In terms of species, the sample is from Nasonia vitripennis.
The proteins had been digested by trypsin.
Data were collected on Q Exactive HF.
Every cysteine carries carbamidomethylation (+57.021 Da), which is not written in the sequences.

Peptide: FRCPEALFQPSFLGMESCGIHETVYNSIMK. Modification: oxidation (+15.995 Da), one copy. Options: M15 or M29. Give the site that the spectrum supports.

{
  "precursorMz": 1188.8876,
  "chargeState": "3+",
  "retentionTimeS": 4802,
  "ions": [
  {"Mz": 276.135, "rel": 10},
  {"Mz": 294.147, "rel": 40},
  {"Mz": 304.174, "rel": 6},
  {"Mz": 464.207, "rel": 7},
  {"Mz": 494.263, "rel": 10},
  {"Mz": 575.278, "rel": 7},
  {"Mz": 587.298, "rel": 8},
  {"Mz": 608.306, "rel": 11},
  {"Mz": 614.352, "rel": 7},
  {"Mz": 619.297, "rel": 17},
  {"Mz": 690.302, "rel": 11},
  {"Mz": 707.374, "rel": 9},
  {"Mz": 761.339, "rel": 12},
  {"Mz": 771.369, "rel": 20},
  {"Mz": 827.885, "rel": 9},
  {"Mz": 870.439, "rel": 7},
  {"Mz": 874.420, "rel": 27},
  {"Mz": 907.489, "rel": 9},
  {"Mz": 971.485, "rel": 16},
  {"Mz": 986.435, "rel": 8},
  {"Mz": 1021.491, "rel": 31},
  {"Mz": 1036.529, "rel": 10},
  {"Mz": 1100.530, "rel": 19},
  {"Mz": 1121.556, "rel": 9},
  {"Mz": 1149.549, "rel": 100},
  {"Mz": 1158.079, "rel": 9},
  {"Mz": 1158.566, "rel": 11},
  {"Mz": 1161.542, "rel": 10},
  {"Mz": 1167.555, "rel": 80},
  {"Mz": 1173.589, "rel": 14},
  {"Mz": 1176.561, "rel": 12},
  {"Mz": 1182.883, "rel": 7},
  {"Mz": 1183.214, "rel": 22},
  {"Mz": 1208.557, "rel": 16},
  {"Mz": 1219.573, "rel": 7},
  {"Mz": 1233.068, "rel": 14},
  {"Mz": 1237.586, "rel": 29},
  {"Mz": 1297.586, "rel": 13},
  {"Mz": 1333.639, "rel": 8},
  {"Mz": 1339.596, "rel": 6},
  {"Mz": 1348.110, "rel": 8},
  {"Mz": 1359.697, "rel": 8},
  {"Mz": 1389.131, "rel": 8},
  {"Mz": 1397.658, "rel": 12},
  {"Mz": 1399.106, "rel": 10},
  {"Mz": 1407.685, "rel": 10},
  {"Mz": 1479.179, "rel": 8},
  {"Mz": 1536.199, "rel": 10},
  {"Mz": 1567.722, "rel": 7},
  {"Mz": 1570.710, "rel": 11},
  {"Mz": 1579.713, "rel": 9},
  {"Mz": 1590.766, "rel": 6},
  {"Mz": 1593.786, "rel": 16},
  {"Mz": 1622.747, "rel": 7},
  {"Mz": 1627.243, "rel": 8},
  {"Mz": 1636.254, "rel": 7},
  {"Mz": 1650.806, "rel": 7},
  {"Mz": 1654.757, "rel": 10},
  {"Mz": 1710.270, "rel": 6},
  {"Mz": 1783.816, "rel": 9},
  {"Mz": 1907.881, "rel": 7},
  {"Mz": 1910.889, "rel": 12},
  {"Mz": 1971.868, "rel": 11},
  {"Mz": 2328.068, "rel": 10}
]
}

The site is M29, and the peptide is written FRCPEALFQPSFLGMESCGIHETVYNSIM(ox)K. Modification at M29 explains y2 at 294.147, y6 at 771.369 and y10 at 1237.586; modification at M15 does not.

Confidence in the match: firm
Fragment annotation: 1149.549 b9, 1167.555 p-CH4SO+++, 294.147 y2, 1021.491 b8, 1237.586 y10, 874.420 b7, 1183.214 p-NH3+++, 771.369 y6, 1100.530 y9, 619.297 y10++, 1208.557 y21++, 971.485 y8, 1593.786 b13, 1173.589 y10-CH4SO, 1233.068 b21++, 1297.586 b22++, 761.339 b6, 1910.889 b16, 1971.868 y17, 690.302 b5, 608.306 y5, 1570.710 b27-H2O++, 2328.068 b20, 1536.199 b26++, 494.263 y4, 1654.757 y14, 1036.529 y9-CH4SO, 276.135 y2-H2O, 1407.685 y12, 707.374 y6-CH4SO, 1121.556 a9, 907.489 y8-CH4SO, 1579.713 b27++, 827.885 y14++, 1479.179 b25++, 1333.639 b11, 1348.110 b23++, 1627.243 b28-H2O++, 587.298 y10-CH4SO++, 1389.131 b24-NH3++, 986.435 y17++, 1567.722 y13, 575.278 b9++, 1182.883 p-H2O+++, 870.439 y7, 1636.254 b28++, 1219.573 y10-H2O, 464.207 b3, 1650.806 b14, 1339.596 b23-NH3++, 304.174 b2, 1590.766 y14-CH4SO